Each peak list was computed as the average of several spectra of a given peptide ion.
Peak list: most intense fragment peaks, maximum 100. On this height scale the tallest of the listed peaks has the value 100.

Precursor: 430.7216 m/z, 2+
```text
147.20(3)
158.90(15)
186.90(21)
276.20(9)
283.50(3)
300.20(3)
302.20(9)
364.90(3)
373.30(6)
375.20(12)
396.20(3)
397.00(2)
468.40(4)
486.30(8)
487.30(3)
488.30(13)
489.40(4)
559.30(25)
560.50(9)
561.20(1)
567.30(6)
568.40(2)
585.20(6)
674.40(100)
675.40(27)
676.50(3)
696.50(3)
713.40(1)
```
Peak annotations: 147.20 y(1) | 276.20 y(2) | 375.20 y(3) | 488.30 y(4) | 559.30 y(5) | 674.40 y(6) | 186.90 b(2) | 302.20 b(3) | 486.30 b(5) | 585.20 b(6) | 468.40 b(5)-H2O | 567.30 b(6)-H2O | 696.50 b(7)-H2O | 158.90 a(2) | 487.30 b(5) isotope | 489.40 y(4) isotope | 568.40 b(6)-H2O isotope | 675.40 y(6) isotope
Assignment: DADALVEK
Conf.: 99%
Molecular formula: C36H61N9O15
Calculated monoisotopic mass: 859.4287 Da
Backbone bonds with an ion: 6 of 7
Protein: Probable pyruvate-flavodoxin oxidoreductase (ydbK, P52647)
Position in protein: 948-955
Species: Escherichia coli

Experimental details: Sample from Escherichia coli. Ion dissociation was performed by CID. Low-resolution MS/MS; allow 0.5 m/z on fragment masses.